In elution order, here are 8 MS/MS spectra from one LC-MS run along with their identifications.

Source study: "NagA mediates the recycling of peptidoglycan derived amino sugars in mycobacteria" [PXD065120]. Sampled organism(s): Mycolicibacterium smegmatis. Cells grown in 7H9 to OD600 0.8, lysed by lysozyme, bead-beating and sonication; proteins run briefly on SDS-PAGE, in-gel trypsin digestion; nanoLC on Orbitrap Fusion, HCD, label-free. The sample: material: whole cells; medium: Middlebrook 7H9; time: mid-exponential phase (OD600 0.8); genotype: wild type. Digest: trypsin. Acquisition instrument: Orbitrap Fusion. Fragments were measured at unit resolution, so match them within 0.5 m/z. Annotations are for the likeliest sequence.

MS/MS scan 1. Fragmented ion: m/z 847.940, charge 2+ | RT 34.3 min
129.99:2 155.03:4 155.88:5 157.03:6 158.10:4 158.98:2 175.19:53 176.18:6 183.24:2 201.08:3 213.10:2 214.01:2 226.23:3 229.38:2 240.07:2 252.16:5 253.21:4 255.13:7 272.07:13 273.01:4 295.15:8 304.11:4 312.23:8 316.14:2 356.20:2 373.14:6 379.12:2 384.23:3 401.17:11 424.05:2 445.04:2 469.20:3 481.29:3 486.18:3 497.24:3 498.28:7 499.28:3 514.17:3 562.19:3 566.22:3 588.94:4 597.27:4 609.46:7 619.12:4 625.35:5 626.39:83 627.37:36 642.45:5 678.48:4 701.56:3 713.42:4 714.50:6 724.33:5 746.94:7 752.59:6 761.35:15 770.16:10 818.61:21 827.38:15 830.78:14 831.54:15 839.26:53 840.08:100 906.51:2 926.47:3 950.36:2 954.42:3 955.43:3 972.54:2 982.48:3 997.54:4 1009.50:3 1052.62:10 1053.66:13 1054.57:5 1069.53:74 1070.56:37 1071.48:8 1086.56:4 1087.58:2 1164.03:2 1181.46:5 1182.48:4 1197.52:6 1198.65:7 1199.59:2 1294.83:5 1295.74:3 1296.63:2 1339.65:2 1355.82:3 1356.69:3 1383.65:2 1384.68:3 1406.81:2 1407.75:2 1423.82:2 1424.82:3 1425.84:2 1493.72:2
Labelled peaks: y1 +R 175.19; y2 +H 312.23; y3 +W 498.28; y4 +K 626.39; y7 +QID 982.48; y8 +A 1053.66; y10 +LQ 1294.83; y11 +E 1423.82; y12²⁺ +D 770.16; b2 +RD 272.07; b3 +E 401.17; b5 +LQ 642.45; b6 +A 713.42; b9 +QID 1069.53; b11 +KW 1383.65; y2-NH3 295.15; y3-NH3 481.29; y5-NH3 724.33; y11-NH3 1406.81; b2-NH3 255.13; b3-NH3 384.23; b4-NH3 497.24; b5-NH3 625.35; b9-NH3 1052.62; a3 373.14; prec-H2O²⁺ 839.26; y3 M+1 499.28; y4 M+1 627.37; y8 M+1 1054.57; b9 M+1 1070.56; y10 M+1 1295.74; y11-NH3 M+1 1407.75; y11 M+1 1424.82
Call: RDELQAQIDKWHR
Confidence: 99%
Explained intensity: 55%

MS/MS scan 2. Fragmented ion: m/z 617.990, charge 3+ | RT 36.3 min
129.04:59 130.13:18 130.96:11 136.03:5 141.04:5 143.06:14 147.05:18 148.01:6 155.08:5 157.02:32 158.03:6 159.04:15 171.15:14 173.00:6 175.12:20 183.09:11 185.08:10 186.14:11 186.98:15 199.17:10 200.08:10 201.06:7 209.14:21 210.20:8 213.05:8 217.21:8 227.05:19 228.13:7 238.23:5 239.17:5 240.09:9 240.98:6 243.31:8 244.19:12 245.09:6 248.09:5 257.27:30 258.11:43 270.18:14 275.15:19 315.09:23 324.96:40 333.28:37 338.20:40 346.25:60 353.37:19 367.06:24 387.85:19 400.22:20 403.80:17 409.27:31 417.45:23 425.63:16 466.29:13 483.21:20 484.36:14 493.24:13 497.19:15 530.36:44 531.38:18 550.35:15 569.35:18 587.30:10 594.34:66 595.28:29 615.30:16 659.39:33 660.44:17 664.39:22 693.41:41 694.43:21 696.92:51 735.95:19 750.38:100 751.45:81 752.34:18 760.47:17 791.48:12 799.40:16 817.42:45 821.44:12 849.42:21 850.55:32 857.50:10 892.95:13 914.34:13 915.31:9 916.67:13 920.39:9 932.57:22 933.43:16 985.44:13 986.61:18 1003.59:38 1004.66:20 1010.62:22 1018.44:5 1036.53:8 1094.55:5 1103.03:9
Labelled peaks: y1 +K 147.05; y2 +Q 275.15; y3 +A 346.25; y4²⁺ +A 209.14; y5 +L 530.36; y6 +E 659.39; y7 +T 760.47; y8 +G 817.42; y9 +D 932.57; y10 +A 1003.59; b3 +SIH 338.20; b4 +A 409.27; b5 +G 466.29; b6 +Q 594.34; b7 +V 693.41; b8 +G 750.38; b9 +V 849.42; y1-H2O 129.04; y4-NH3 400.22; b11-NH3 1018.44; y5 M+1 531.38; b6 M+1 595.28; y6 M+1 660.44; b7 M+1 694.43; y9 M+1 933.43; y10 M+1 1004.66
Call: SIHAGQVGVADGTELAAQK
Confidence: 99%
Explained intensity: 42%

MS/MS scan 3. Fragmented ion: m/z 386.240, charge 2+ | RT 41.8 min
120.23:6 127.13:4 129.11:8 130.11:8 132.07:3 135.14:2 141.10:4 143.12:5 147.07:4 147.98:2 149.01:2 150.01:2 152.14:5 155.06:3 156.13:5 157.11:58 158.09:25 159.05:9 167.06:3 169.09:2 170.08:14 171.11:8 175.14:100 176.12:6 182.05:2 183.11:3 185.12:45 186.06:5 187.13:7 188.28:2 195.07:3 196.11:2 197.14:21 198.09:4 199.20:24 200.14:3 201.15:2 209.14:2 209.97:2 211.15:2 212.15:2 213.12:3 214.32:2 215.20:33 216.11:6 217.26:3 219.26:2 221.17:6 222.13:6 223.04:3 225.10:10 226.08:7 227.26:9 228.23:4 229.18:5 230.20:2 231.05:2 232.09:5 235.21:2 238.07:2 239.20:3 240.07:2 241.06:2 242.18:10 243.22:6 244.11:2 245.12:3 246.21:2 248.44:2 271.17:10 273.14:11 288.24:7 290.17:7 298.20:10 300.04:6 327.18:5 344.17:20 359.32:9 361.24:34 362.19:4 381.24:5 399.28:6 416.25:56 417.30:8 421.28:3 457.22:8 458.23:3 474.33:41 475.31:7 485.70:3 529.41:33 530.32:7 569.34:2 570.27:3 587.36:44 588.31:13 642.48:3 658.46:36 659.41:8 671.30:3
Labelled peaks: y1 +R 175.14; y2 +D 290.17; y3 +A 361.24; y4 +L 474.33; y5 +L 587.36; y6 +A 658.46; b2 +LA 185.12; b3 +L 298.20; y2-NH3 273.14; y3-NH3 344.17; y4-NH3 457.22; a2 157.11; y3 M+1 362.19; y4-NH3 M+1 458.23; y4 M+1 475.31; y5 M+1 588.31; y6 M+1 659.41
Call: LALLADR
Confidence: 99%
Explained intensity: 46%

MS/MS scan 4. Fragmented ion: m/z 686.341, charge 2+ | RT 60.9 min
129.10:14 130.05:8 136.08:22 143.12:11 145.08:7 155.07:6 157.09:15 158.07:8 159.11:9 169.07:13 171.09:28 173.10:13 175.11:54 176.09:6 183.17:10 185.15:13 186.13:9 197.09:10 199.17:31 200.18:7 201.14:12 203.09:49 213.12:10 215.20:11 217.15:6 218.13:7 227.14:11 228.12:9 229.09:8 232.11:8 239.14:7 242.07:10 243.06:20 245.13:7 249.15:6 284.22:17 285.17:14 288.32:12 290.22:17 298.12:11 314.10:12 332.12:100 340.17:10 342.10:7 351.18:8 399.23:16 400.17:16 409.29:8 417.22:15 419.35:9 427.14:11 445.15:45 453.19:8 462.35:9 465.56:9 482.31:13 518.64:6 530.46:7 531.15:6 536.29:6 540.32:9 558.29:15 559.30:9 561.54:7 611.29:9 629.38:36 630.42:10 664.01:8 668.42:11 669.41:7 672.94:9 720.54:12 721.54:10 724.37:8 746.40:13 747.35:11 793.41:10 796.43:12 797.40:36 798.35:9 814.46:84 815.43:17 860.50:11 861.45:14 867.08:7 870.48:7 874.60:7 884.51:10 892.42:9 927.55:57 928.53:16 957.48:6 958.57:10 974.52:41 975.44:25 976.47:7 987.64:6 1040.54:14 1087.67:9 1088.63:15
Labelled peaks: y2 +DR 290.22; y3 +E 419.35; y5 +PL 629.38; y7 +QG 814.46; y8 +L 927.55; y9 +L 1040.54; b2 +SD 203.09; b3 +E 332.12; b4 +L 445.15; b5 +L 558.29; y1-H2O 157.09; y5-H2O 611.29; y7-H2O 796.43; y7-NH3 797.40; b2-H2O 185.15; b3-H2O 314.10; b4-H2O 427.14; b5-H2O 540.32; a4 417.22; y1 or a2 175.11; b6-H2O or y6-H2O 668.42; y5 M+1 630.42; y7-NH3 M+1 798.35; y7 M+1 815.43; y8 M+1 928.53
Call: SDELLQGPLEDR
Confidence: 99%
Explained intensity: 45%

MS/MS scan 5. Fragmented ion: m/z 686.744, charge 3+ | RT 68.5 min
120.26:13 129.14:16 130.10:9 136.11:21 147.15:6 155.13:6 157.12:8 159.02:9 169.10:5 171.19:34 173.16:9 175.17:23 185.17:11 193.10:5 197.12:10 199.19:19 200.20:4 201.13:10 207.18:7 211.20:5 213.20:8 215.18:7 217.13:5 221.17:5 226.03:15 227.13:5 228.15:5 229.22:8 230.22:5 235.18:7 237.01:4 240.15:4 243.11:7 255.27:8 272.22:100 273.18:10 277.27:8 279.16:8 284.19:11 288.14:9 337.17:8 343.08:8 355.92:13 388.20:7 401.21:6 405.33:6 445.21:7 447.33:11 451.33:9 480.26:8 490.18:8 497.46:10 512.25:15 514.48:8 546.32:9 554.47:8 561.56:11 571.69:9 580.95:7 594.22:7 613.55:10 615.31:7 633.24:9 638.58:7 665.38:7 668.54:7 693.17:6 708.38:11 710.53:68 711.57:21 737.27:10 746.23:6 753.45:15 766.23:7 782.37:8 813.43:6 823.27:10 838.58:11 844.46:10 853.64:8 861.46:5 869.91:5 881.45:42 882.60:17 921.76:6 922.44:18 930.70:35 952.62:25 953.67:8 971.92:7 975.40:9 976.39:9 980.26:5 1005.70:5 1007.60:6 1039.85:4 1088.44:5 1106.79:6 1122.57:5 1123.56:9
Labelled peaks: y1 +R 175.17; y2 +L 288.14; y3²⁺ +L 201.13; y4 +L 514.48; y5 +V 613.55; y6 +P 710.53; y6²⁺ 355.92; y7 +Q 838.58; y8 +N 952.62; y16²⁺ 930.70; y17²⁺ +V 980.26; b2 +VV 199.19; b7 753.45; b8 +Q 881.45; b10 +PQ 1106.79; y1-H2O 157.12; a2 171.19; a3 228.15; y4-NH3 or a5 497.46; y6 M+1 711.57; b8 M+1 882.60; y8 M+1 953.67
Call: VVGIRVEQPQNQPVLLLR
Confidence: 99%
Explained intensity: 36%

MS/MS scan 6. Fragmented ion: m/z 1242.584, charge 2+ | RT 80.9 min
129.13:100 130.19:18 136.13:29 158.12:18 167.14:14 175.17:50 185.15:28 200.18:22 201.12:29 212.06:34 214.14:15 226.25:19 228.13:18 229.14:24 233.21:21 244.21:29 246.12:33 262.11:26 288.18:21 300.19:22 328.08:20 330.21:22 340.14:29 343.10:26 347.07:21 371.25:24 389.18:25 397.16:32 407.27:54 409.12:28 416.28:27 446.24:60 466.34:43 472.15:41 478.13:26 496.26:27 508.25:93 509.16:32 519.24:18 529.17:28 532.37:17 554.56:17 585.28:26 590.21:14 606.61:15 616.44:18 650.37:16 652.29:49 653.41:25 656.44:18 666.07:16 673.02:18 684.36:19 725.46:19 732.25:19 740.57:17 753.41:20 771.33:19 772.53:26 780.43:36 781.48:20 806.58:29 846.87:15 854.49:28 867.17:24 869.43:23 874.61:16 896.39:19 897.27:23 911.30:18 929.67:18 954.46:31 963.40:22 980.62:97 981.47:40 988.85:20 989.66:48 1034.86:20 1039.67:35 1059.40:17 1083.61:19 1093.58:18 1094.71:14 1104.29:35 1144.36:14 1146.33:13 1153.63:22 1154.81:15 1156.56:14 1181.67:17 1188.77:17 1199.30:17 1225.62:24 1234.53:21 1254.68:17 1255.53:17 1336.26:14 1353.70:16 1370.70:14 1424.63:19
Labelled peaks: y1 +R 175.17; y2 +S 262.11; y3 +F 409.12; y4 +G 466.34; y5 +W 652.29; y6 +Q 780.43; y8 +AE 980.62; y9 +I 1093.58; y11 +EM 1353.70; y12 +A 1424.63; y19²⁺ 1039.67; b3 +YDK 407.27; b4 +T 508.25; y1-NH3 158.12; y2-H2O 244.21; b3-H2O 389.18; b4 M+1 509.16; y5 M+1 653.41; y6 M+1 781.48; y8 M+1 981.47; y9 M+1 1094.71
Call: YDKTPNQGVGAEMIAEQWGFSR
Confidence: 99%
Explained intensity: 30%

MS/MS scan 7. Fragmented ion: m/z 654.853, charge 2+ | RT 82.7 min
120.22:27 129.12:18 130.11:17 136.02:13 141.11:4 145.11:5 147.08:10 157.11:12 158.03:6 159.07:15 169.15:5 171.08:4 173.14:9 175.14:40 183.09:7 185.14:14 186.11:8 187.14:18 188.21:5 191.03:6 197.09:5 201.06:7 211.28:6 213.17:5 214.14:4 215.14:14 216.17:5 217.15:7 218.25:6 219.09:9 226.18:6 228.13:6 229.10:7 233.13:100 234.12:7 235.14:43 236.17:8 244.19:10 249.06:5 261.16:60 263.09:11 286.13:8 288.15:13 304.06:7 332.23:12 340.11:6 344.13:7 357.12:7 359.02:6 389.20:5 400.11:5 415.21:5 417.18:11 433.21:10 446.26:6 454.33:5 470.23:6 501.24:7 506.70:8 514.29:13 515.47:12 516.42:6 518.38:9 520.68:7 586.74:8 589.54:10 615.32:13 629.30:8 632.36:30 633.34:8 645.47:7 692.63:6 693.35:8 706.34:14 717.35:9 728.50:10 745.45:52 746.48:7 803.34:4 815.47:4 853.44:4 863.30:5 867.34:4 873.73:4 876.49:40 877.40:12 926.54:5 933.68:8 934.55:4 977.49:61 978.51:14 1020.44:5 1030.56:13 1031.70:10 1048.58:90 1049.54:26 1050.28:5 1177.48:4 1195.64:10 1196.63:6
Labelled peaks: y1 +R 175.14; y3 +LE 417.18; y4 +T 518.38; y5 +N 632.36; y6 +L 745.45; y7 +M 876.49; y8 +T 977.49; y9 +A 1048.58; y10 +F 1195.64; b2 +LF 261.16; b3 +A 332.23; b4 +T 433.21; y1-H2O 157.11; y2-H2O 286.13; y4-NH3 501.24; y5-NH3 615.32; y9-H2O 1030.56; b2-NH3 244.19; b4-H2O 415.21; a2 233.13; immonium F 120.22; y5 M+1 633.34; y6 M+1 746.48; y7 M+1 877.40; y8 M+1 978.51; y9-H2O M+1 1031.70; y9 M+1 1049.54; y10 M+1 1196.63
Call: LFATMLNTLER
Confidence: 99%
Explained intensity: 55%

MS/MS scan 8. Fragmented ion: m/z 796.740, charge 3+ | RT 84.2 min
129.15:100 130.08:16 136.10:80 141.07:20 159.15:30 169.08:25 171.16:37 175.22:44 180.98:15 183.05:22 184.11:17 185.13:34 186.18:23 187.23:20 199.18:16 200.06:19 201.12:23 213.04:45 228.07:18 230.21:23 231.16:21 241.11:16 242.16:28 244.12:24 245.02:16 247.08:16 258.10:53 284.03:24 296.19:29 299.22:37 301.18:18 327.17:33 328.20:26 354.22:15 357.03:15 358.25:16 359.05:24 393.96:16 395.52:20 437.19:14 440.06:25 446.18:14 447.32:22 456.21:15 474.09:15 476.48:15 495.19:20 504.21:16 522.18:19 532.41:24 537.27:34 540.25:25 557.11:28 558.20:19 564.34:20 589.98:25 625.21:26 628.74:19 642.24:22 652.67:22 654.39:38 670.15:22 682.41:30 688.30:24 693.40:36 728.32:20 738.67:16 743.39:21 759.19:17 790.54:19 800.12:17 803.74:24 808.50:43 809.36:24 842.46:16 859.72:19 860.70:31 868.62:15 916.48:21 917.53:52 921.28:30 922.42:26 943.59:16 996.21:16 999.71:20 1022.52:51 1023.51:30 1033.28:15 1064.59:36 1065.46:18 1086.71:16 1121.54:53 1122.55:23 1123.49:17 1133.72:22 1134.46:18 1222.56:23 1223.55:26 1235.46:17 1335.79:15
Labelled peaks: y1 +R 175.22; y5 564.34; y6 +E 693.40; y7 +D 808.50; y8 +L 921.28; y9 +T 1022.52; y10 +V 1121.54; y15²⁺ 803.74; y17²⁺ +IL 916.48; b2 +TP 199.18; b5 +DDQ 557.11; b6 +I 670.15; b3-H2O 296.19; b5-NH3 540.25; b10-H2O 1064.59; a2 171.16; y7 M+1 809.36; y9 M+1 1023.51; b10-H2O M+1 1065.46; y10 M+1 1122.55
Call: TPDDQILALDGKVTLDENAGFR
Confidence: 99%
Explained intensity: 24%